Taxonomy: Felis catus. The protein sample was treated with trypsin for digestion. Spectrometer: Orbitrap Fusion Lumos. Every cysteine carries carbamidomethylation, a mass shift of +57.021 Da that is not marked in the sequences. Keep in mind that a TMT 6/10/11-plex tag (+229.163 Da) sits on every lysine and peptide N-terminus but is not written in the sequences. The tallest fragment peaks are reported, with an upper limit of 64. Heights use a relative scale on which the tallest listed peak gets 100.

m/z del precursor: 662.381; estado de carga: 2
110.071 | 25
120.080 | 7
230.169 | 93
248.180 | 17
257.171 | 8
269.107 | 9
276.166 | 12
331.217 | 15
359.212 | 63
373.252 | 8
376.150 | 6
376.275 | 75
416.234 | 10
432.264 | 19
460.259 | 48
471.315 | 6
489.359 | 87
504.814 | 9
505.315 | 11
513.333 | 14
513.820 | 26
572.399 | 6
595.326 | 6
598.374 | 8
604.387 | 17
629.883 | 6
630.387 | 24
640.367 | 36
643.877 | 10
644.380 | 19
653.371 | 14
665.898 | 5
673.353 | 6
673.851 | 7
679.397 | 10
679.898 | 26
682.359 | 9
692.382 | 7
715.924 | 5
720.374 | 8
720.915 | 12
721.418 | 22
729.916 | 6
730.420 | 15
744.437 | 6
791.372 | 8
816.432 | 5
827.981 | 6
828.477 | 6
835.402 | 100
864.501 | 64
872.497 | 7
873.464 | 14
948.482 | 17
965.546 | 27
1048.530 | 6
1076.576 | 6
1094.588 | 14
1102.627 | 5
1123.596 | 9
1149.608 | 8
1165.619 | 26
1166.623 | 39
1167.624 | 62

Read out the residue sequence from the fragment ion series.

Precursor record: m/z 662.381 | charge 2+ | neutral mass 1322.747 Da.

Start at 19.018 (water plus a proton) and follow the y series from the C-terminus:
y1 376.275: +357.257 = K(+229.16)
y2 489.359: +113.084 = L/I
y3 604.387: +115.028 = D
y5 864.501: +260.114 = a gap that fits L/I + M(+15.99), or P + Y (order open)
y6 965.546: +101.045 = T
From the last y ion to the intact peptide (MH+): 358.21 = E with the terminal +229.16

The b series is read from the N-terminus and starts from a proton (1.007):
b1 359.212: +358.205 = E with the terminal +229.16
b2 460.259: +101.047 = T
b4 720.374: +260.115 = a gap that fits L/I + M(+15.99), or P + Y (order open)
b5 835.402: +115.028 = D
b6 948.482: +113.080 = L/I
From the last b ion up to MH+ less water: 357.26 = K(+229.16)

Putting the steps together: ET<gap 260.115>DLK. This is not a full sequence. Each L may be isoleucine.

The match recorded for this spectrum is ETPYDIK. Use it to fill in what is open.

The gap of 260.115 is PY, calculated 260.116.
Its calculated mass is 1322.749 Da, and the precursor gives 1322.747.

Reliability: 95%
Annotated peaks: 376.275 (y1); 489.359 (y2); 604.387 (y3); 864.501 (y5); 965.546 (y6); 359.212 (b1); 460.259 (b2); 720.374 (b4); 835.402 (b5); 948.482 (b6); 331.217 (a1); 432.264 (a2); 692.382 (a4); 653.371 (prec-H2O++); 376.150 (internal PYD); 230.169 (whole tag)